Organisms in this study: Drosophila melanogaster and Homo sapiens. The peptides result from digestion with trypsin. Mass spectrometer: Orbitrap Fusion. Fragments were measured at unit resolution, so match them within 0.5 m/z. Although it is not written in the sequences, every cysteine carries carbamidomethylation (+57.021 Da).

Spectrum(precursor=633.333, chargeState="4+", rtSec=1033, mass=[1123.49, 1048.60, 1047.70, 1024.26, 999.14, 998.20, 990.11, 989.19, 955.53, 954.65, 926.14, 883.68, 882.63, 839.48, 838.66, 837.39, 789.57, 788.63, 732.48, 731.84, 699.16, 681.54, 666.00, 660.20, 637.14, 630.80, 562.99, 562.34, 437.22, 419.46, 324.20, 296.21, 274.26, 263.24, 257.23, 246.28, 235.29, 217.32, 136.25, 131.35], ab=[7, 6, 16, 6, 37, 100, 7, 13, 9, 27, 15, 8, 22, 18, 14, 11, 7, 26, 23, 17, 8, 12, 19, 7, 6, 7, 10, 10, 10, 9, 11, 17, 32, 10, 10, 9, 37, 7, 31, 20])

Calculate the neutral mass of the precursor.
2529.303 Da; that is (m/z − 1.00728) times 4.

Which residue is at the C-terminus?
Lysine, written K.

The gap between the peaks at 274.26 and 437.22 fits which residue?
Difference 162.96, in line with tyrosine (Y) (residue mass 163.06).

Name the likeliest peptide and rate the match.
{"ICYVSGSSTLTTHPRPINQSALK": "99%"}

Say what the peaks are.
136.25 is imm Y | 274.26 is b2+ | 437.22 is b3+ | 562.34 is y10++ | 666.00 is y19+++ | 681.54 is y12++ | 731.84 is y13++ | 788.63 is y14++ | 882.63 is y16++ | 926.14 is y17++ | 954.65 is y18++ | 989.19 is y19-H2O++ | 998.20 is y19++ | 1047.70 is y20++ | 1123.49 is y10+

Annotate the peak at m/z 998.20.
That peak, m/z 998.20, is y19++: the last 19 residues (SGSSTLTTHPRPINQSALK), charge 2+.

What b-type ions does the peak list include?
b2 and b3.